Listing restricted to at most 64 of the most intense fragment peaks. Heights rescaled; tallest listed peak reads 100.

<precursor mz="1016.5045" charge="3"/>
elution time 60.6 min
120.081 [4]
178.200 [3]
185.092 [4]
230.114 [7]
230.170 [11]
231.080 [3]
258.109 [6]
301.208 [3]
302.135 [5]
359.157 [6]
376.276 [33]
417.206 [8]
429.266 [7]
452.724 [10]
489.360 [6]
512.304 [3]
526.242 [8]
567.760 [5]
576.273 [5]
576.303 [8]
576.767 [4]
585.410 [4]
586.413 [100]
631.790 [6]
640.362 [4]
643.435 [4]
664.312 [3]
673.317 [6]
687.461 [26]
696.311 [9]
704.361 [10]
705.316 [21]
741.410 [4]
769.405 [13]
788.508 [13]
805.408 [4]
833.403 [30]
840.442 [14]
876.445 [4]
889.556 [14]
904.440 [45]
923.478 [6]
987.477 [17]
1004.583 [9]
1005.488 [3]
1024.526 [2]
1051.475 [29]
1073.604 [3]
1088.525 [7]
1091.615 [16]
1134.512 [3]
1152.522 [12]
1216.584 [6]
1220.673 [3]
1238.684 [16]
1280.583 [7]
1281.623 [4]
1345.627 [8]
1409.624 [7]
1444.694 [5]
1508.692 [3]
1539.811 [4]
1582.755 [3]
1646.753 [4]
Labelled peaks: y1 +K(+229.16) at 376.276, y2 +I at 489.360, y3 +P at 586.413, y4 +T at 687.461, y5 +T at 788.508, y6 +T at 889.556, y7 +D at 1004.583, y8 +S at 1091.615, y9 +F at 1238.684, y12 +SDV at 1539.811, b1 +(+229.16)-A at 301.208, b2 +Q at 429.266, b3 +M(+15.99) at 576.303, b4 +Q at 704.361, b5 +E at 833.403, b6 +A at 904.440, b7 +M(+15.99) at 1051.475, b8 +T at 1152.522, b9 +Q at 1280.583, b10 +E at 1409.624, b11 +V at 1508.692, y8-H2O at 1073.604, y9-H2O at 1220.673, b3-CH4SO at 512.304, b4-CH4SO at 640.362, b5-CH4SO at 769.405, b6-CH4SO at 840.442, b7-CH4SO at 987.477, b8-CH4SO at 1088.525, b8-H2O at 1134.512, b9-CH4SO at 1216.584, b10-CH4SO at 1345.627, b11-CH4SO at 1444.694, b13-CH4SO at 1646.753, a5 at 805.408, a6 at 876.445, int. TQ at 230.114, int. QE at 258.109, int. VSD at 302.135, int. TQE at 359.157, imm(F) at 120.081, intact tag at 230.170
Candidates, best first:
  (+229.16)-AQM(+15.99)QEAM(+15.99)TQEVSDVFSDTTTPIK(+229.16) 99%
Elemental formula: C123[13C]8H213N29[15N]2O47S2 | Calculated mass: 3046.4881 Da | Precursor error: +1.2 ppm | Matched intensity: 81% | Bonds covered: 20 of 22 | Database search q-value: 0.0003 | Organism: Mus musculus

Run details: The sample under study is from Mus musculus. The enzyme used for digestion was trypsin. Instrument used: Orbitrap Fusion Lumos. Fragmentation used: HCD.